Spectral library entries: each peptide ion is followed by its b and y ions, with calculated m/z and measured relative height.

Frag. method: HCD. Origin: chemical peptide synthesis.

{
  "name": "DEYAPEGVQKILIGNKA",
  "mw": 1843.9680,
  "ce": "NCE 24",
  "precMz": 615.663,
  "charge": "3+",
  "ions": [
  {"mz": 218.150, "intensity": 100, "annotation": "y2"},
  {"mz": 245.077, "intensity": 3999, "annotation": "b2"},
  {"mz": 389.214, "intensity": 400, "annotation": "y4"},
  {"mz": 408.140, "intensity": 2300, "annotation": "b3"},
  {"mz": 479.177, "intensity": 1200, "annotation": "b4"},
  {"mz": 502.298, "intensity": 500, "annotation": "y5"},
  {"mz": 570.859, "intensity": 300, "annotation": "y11^2"},
  {"mz": 635.380, "intensity": 100, "annotation": "y12^2"},
  {"mz": 683.906, "intensity": 10000, "annotation": "y13^2"},
  {"mz": 719.425, "intensity": 5000, "annotation": "y14^2"},
  {"mz": 800.956, "intensity": 6401, "annotation": "y15^2"}
]
}

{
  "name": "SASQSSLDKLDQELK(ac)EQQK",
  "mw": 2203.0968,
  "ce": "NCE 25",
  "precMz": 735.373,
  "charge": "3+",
  "ions": [
  {"mz": 147.113, "intensity": 500, "annotation": "y1"},
  {"mz": 159.076, "intensity": 1801, "annotation": "b2"},
  {"mz": 246.108, "intensity": 700, "annotation": "b3"},
  {"mz": 275.171, "intensity": 300, "annotation": "y2"},
  {"mz": 351.693, "intensity": 200, "annotation": "y5^2"},
  {"mz": 374.167, "intensity": 500, "annotation": "b4"},
  {"mz": 403.230, "intensity": 400, "annotation": "y3"},
  {"mz": 408.235, "intensity": 400, "annotation": "y6^2"},
  {"mz": 461.199, "intensity": 400, "annotation": "b5"},
  {"mz": 532.273, "intensity": 1300, "annotation": "y4"},
  {"mz": 536.785, "intensity": 300, "annotation": "y8^2"},
  {"mz": 566.778, "intensity": 200, "annotation": "b11^2"},
  {"mz": 630.807, "intensity": 300, "annotation": "b12^2"},
  {"mz": 695.328, "intensity": 1000, "annotation": "b13^2"},
  {"mz": 702.378, "intensity": 2200, "annotation": "y5"},
  {"mz": 714.888, "intensity": 600, "annotation": "y11^2"},
  {"mz": 751.870, "intensity": 300, "annotation": "b14^2"},
  {"mz": 772.402, "intensity": 1500, "annotation": "y12^2"},
  {"mz": 815.462, "intensity": 1500, "annotation": "y6"},
  {"mz": 828.944, "intensity": 1600, "annotation": "y13^2"},
  {"mz": 836.923, "intensity": 400, "annotation": "b15^2"},
  {"mz": 872.460, "intensity": 4399, "annotation": "y14^2"},
  {"mz": 901.444, "intensity": 300, "annotation": "b16^2"},
  {"mz": 904.437, "intensity": 200, "annotation": "b9"},
  {"mz": 915.976, "intensity": 10000, "annotation": "y15^2"},
  {"mz": 944.505, "intensity": 1100, "annotation": "y7"},
  {"mz": 980.005, "intensity": 1700, "annotation": "y16^2"},
  {"mz": 1017.521, "intensity": 400, "annotation": "b10"},
  {"mz": 1023.521, "intensity": 3999, "annotation": "y17^2"},
  {"mz": 1072.563, "intensity": 400, "annotation": "y8"},
  {"mz": 1132.548, "intensity": 500, "annotation": "b11"},
  {"mz": 1187.590, "intensity": 500, "annotation": "y9"},
  {"mz": 1300.674, "intensity": 300, "annotation": "y10"},
  {"mz": 1389.649, "intensity": 200, "annotation": "b13"}
]
}

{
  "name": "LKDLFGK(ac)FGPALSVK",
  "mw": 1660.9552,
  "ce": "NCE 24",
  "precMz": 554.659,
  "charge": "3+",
  "ions": [
  {"mz": 147.113, "intensity": 400, "annotation": "y1"},
  {"mz": 242.186, "intensity": 500, "annotation": "b2"},
  {"mz": 246.181, "intensity": 100, "annotation": "y2"},
  {"mz": 307.697, "intensity": 3601, "annotation": "y6^2"},
  {"mz": 333.213, "intensity": 900, "annotation": "y3"},
  {"mz": 336.208, "intensity": 2400, "annotation": "y7^2"},
  {"mz": 357.213, "intensity": 300, "annotation": "b3"},
  {"mz": 409.742, "intensity": 1899, "annotation": "y8^2"},
  {"mz": 422.750, "intensity": 2200, "annotation": "b7^2"},
  {"mz": 446.297, "intensity": 500, "annotation": "y4"},
  {"mz": 470.297, "intensity": 500, "annotation": "b4"},
  {"mz": 494.795, "intensity": 900, "annotation": "y9^2"},
  {"mz": 496.284, "intensity": 500, "annotation": "b8^2"},
  {"mz": 517.334, "intensity": 700, "annotation": "y5"},
  {"mz": 523.306, "intensity": 900, "annotation": "y10^2"},
  {"mz": 524.795, "intensity": 700, "annotation": "b9^2"},
  {"mz": 596.840, "intensity": 1500, "annotation": "y11^2"},
  {"mz": 614.387, "intensity": 6401, "annotation": "y6"},
  {"mz": 617.366, "intensity": 1200, "annotation": "b5"},
  {"mz": 653.382, "intensity": 100, "annotation": "y12^2"},
  {"mz": 671.409, "intensity": 10000, "annotation": "y7"},
  {"mz": 674.387, "intensity": 600, "annotation": "b6"},
  {"mz": 710.895, "intensity": 200, "annotation": "y13^2"},
  {"mz": 774.943, "intensity": 1500, "annotation": "y14^2"},
  {"mz": 818.477, "intensity": 9302, "annotation": "y8"},
  {"mz": 844.493, "intensity": 4199, "annotation": "b7"},
  {"mz": 988.583, "intensity": 200, "annotation": "y9"},
  {"mz": 991.561, "intensity": 1200, "annotation": "b8"},
  {"mz": 1045.604, "intensity": 400, "annotation": "y10"},
  {"mz": 1048.583, "intensity": 900, "annotation": "b9"}
]
}

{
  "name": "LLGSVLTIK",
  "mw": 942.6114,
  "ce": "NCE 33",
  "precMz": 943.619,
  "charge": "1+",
  "ions": [
  {"mz": 147.113, "intensity": 3101, "annotation": "y1"},
  {"mz": 227.175, "intensity": 3999, "annotation": "b2"},
  {"mz": 260.197, "intensity": 2900, "annotation": "y2"},
  {"mz": 284.197, "intensity": 2700, "annotation": "b3"},
  {"mz": 361.245, "intensity": 9102, "annotation": "y3"},
  {"mz": 371.229, "intensity": 5200, "annotation": "b4"},
  {"mz": 470.297, "intensity": 7100, "annotation": "b5"},
  {"mz": 474.329, "intensity": 10000, "annotation": "y4"},
  {"mz": 573.397, "intensity": 2100, "annotation": "y5"},
  {"mz": 583.381, "intensity": 1700, "annotation": "b6"},
  {"mz": 660.429, "intensity": 1100, "annotation": "y6"},
  {"mz": 684.429, "intensity": 2400, "annotation": "b7"},
  {"mz": 717.451, "intensity": 4500, "annotation": "y7"},
  {"mz": 797.513, "intensity": 800, "annotation": "b8"},
  {"mz": 830.535, "intensity": 1200, "annotation": "y8"}
]
}

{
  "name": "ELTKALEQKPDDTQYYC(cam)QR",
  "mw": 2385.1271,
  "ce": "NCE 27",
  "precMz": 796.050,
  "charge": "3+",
  "ions": [
  {"mz": 175.119, "intensity": 1111, "annotation": "y1"},
  {"mz": 243.134, "intensity": 2222, "annotation": "b2"},
  {"mz": 344.182, "intensity": 1111, "annotation": "b3"},
  {"mz": 463.208, "intensity": 1666, "annotation": "y3"},
  {"mz": 543.314, "intensity": 2222, "annotation": "b5"},
  {"mz": 626.271, "intensity": 3333, "annotation": "y4"},
  {"mz": 627.340, "intensity": 555, "annotation": "b11^2"},
  {"mz": 656.398, "intensity": 1111, "annotation": "b6"},
  {"mz": 673.278, "intensity": 6113, "annotation": "y10^2"},
  {"mz": 684.854, "intensity": 1666, "annotation": "b12^2"},
  {"mz": 737.325, "intensity": 3333, "annotation": "y11^2"},
  {"mz": 785.440, "intensity": 1666, "annotation": "b7"},
  {"mz": 789.335, "intensity": 5000, "annotation": "y5"},
  {"mz": 801.354, "intensity": 1666, "annotation": "y12^2"},
  {"mz": 865.876, "intensity": 1666, "annotation": "y13^2"},
  {"mz": 913.499, "intensity": 1111, "annotation": "b8"},
  {"mz": 917.393, "intensity": 2222, "annotation": "y6"},
  {"mz": 922.418, "intensity": 4443, "annotation": "y14^2"},
  {"mz": 957.936, "intensity": 8335, "annotation": "y15^2"},
  {"mz": 1018.441, "intensity": 3333, "annotation": "y7"},
  {"mz": 1021.984, "intensity": 2222, "annotation": "y16^2"},
  {"mz": 1041.594, "intensity": 1666, "annotation": "b9"},
  {"mz": 1072.507, "intensity": 3333, "annotation": "y17^2"},
  {"mz": 1133.468, "intensity": 2222, "annotation": "y8"},
  {"mz": 1248.495, "intensity": 1111, "annotation": "y9"},
  {"mz": 1345.548, "intensity": 10000, "annotation": "y10"}
]
}

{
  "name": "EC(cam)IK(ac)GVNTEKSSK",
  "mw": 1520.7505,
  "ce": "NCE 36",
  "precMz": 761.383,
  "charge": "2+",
  "ions": [
  {"mz": 147.113, "intensity": 1000, "annotation": "y1"},
  {"mz": 234.145, "intensity": 1300, "annotation": "y2"},
  {"mz": 290.081, "intensity": 7300, "annotation": "b2"},
  {"mz": 321.177, "intensity": 2700, "annotation": "y3"},
  {"mz": 403.165, "intensity": 1000, "annotation": "b3"},
  {"mz": 449.272, "intensity": 3000, "annotation": "y4"},
  {"mz": 560.304, "intensity": 1899, "annotation": "y10^2"},
  {"mz": 578.314, "intensity": 1300, "annotation": "y5"},
  {"mz": 616.846, "intensity": 300, "annotation": "y11^2"},
  {"mz": 679.362, "intensity": 1700, "annotation": "y6"},
  {"mz": 729.360, "intensity": 300, "annotation": "b6"},
  {"mz": 793.405, "intensity": 3301, "annotation": "y7"},
  {"mz": 892.473, "intensity": 1000, "annotation": "y8"},
  {"mz": 949.495, "intensity": 10000, "annotation": "y9"},
  {"mz": 1119.600, "intensity": 5098, "annotation": "y10"},
  {"mz": 1232.684, "intensity": 1300, "annotation": "y11"}
]
}

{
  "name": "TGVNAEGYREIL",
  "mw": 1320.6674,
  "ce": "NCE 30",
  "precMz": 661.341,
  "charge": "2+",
  "ions": [
  {"mz": 132.102, "intensity": 900, "annotation": "y1"},
  {"mz": 159.076, "intensity": 4199, "annotation": "b2"},
  {"mz": 245.186, "intensity": 500, "annotation": "y2"},
  {"mz": 258.145, "intensity": 3401, "annotation": "b3"},
  {"mz": 372.188, "intensity": 1899, "annotation": "b4"},
  {"mz": 443.225, "intensity": 2000, "annotation": "b5"},
  {"mz": 474.730, "intensity": 400, "annotation": "b9^2"},
  {"mz": 530.330, "intensity": 1200, "annotation": "y4"},
  {"mz": 539.252, "intensity": 2300, "annotation": "b10^2"},
  {"mz": 572.267, "intensity": 500, "annotation": "b6"},
  {"mz": 582.306, "intensity": 1000, "annotation": "y10^2"},
  {"mz": 595.794, "intensity": 300, "annotation": "b11^2"},
  {"mz": 693.393, "intensity": 1300, "annotation": "y5"},
  {"mz": 750.414, "intensity": 8901, "annotation": "y6"},
  {"mz": 879.457, "intensity": 8398, "annotation": "y7"},
  {"mz": 948.453, "intensity": 400, "annotation": "b9"},
  {"mz": 950.494, "intensity": 6201, "annotation": "y8"},
  {"mz": 1064.537, "intensity": 10000, "annotation": "y9"},
  {"mz": 1077.496, "intensity": 2000, "annotation": "b10"},
  {"mz": 1163.605, "intensity": 600, "annotation": "y10"},
  {"mz": 1190.580, "intensity": 400, "annotation": "b11"},
  {"mz": 1220.627, "intensity": 300, "annotation": "y11"}
]
}

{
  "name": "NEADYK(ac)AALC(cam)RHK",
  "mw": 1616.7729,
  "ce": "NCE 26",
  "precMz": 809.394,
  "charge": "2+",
  "ions": [
  {"mz": 147.113, "intensity": 3999, "annotation": "y1"},
  {"mz": 244.093, "intensity": 5601, "annotation": "b2"},
  {"mz": 284.172, "intensity": 1600, "annotation": "y2"},
  {"mz": 315.130, "intensity": 1500, "annotation": "b3"},
  {"mz": 430.157, "intensity": 5098, "annotation": "b4"},
  {"mz": 440.273, "intensity": 1500, "annotation": "y3"},
  {"mz": 513.287, "intensity": 1600, "annotation": "y8^2"},
  {"mz": 594.819, "intensity": 10000, "annotation": "y9^2"},
  {"mz": 600.303, "intensity": 2300, "annotation": "y4"},
  {"mz": 652.332, "intensity": 4600, "annotation": "y10^2"},
  {"mz": 687.851, "intensity": 9702, "annotation": "y11^2"},
  {"mz": 713.388, "intensity": 6001, "annotation": "y5"},
  {"mz": 736.341, "intensity": 7300, "annotation": "b12^2"},
  {"mz": 784.425, "intensity": 7500, "annotation": "y6"},
  {"mz": 855.462, "intensity": 9902, "annotation": "y7"},
  {"mz": 1025.567, "intensity": 4500, "annotation": "y8"},
  {"mz": 1188.631, "intensity": 2000, "annotation": "y9"},
  {"mz": 1303.658, "intensity": 3999, "annotation": "y10"},
  {"mz": 1334.616, "intensity": 2200, "annotation": "b11"},
  {"mz": 1471.675, "intensity": 4900, "annotation": "b12"}
]
}

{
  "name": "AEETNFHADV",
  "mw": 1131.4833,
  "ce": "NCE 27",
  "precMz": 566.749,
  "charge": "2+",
  "ions": [
  {"mz": 118.086, "intensity": 700, "annotation": "y1"},
  {"mz": 201.087, "intensity": 10000, "annotation": "b2"},
  {"mz": 233.113, "intensity": 600, "annotation": "y2"},
  {"mz": 304.150, "intensity": 200, "annotation": "y3"},
  {"mz": 330.130, "intensity": 1300, "annotation": "b3"},
  {"mz": 402.188, "intensity": 200, "annotation": "y7^2"},
  {"mz": 431.177, "intensity": 300, "annotation": "b4"},
  {"mz": 441.209, "intensity": 1700, "annotation": "y4"},
  {"mz": 466.709, "intensity": 400, "annotation": "y8^2"},
  {"mz": 508.209, "intensity": 300, "annotation": "b9^2"},
  {"mz": 531.230, "intensity": 300, "annotation": "y9^2"},
  {"mz": 588.278, "intensity": 1200, "annotation": "y5"},
  {"mz": 702.321, "intensity": 1500, "annotation": "y6"},
  {"mz": 803.368, "intensity": 2900, "annotation": "y7"},
  {"mz": 829.348, "intensity": 200, "annotation": "b7"},
  {"mz": 900.385, "intensity": 100, "annotation": "b8"},
  {"mz": 932.411, "intensity": 5000, "annotation": "y8"},
  {"mz": 1015.412, "intensity": 200, "annotation": "b9"},
  {"mz": 1061.453, "intensity": 200, "annotation": "y9"}
]
}

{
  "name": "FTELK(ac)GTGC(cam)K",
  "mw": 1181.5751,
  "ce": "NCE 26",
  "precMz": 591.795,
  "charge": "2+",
  "ions": [
  {"mz": 147.113, "intensity": 1100, "annotation": "y1"},
  {"mz": 249.123, "intensity": 4199, "annotation": "b2"},
  {"mz": 307.143, "intensity": 800, "annotation": "y2"},
  {"mz": 346.673, "intensity": 500, "annotation": "y6^2"},
  {"mz": 364.165, "intensity": 1899, "annotation": "y3"},
  {"mz": 378.166, "intensity": 2300, "annotation": "b3"},
  {"mz": 403.215, "intensity": 700, "annotation": "y7^2"},
  {"mz": 465.213, "intensity": 1000, "annotation": "y4"},
  {"mz": 467.737, "intensity": 900, "annotation": "y8^2"},
  {"mz": 491.250, "intensity": 1801, "annotation": "b4"},
  {"mz": 518.261, "intensity": 1899, "annotation": "y9^2"},
  {"mz": 522.234, "intensity": 10000, "annotation": "y5"},
  {"mz": 661.356, "intensity": 1000, "annotation": "b5"},
  {"mz": 692.340, "intensity": 6802, "annotation": "y6"},
  {"mz": 805.424, "intensity": 5801, "annotation": "y7"},
  {"mz": 934.466, "intensity": 9702, "annotation": "y8"},
  {"mz": 1035.514, "intensity": 2700, "annotation": "y9"},
  {"mz": 1036.477, "intensity": 1000, "annotation": "b9"}
]
}

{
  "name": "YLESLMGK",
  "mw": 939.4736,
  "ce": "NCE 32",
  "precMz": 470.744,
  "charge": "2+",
  "ions": [
  {"mz": 147.113, "intensity": 1100, "annotation": "y1"},
  {"mz": 204.134, "intensity": 3601, "annotation": "y2"},
  {"mz": 277.155, "intensity": 2100, "annotation": "b2"},
  {"mz": 335.175, "intensity": 4299, "annotation": "y3"},
  {"mz": 406.197, "intensity": 200, "annotation": "b3"},
  {"mz": 448.259, "intensity": 1000, "annotation": "y4"},
  {"mz": 493.229, "intensity": 100, "annotation": "b4"},
  {"mz": 535.291, "intensity": 3000, "annotation": "y5"},
  {"mz": 664.333, "intensity": 10000, "annotation": "y6"},
  {"mz": 777.417, "intensity": 3899, "annotation": "y7"}
]
}

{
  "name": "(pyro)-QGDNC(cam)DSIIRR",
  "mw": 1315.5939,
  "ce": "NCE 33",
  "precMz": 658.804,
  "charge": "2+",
  "ions": [
  {"mz": 169.061, "intensity": 200, "annotation": "b2"},
  {"mz": 175.119, "intensity": 3501, "annotation": "y1"},
  {"mz": 284.088, "intensity": 300, "annotation": "b3"},
  {"mz": 322.714, "intensity": 10000, "annotation": "y5^2"},
  {"mz": 331.220, "intensity": 300, "annotation": "y2"},
  {"mz": 380.227, "intensity": 400, "annotation": "y6^2"},
  {"mz": 398.131, "intensity": 1200, "annotation": "b4"},
  {"mz": 444.304, "intensity": 300, "annotation": "y3"},
  {"mz": 460.243, "intensity": 600, "annotation": "y7^2"},
  {"mz": 517.264, "intensity": 8198, "annotation": "y8^2"},
  {"mz": 557.388, "intensity": 100, "annotation": "y4"},
  {"mz": 558.161, "intensity": 1200, "annotation": "b5"},
  {"mz": 574.777, "intensity": 200, "annotation": "y9^2"},
  {"mz": 644.420, "intensity": 900, "annotation": "y5"},
  {"mz": 673.188, "intensity": 500, "annotation": "b6"},
  {"mz": 759.447, "intensity": 100, "annotation": "y6"},
  {"mz": 760.220, "intensity": 400, "annotation": "b7"},
  {"mz": 1142.490, "intensity": 800, "annotation": "b10"}
]
}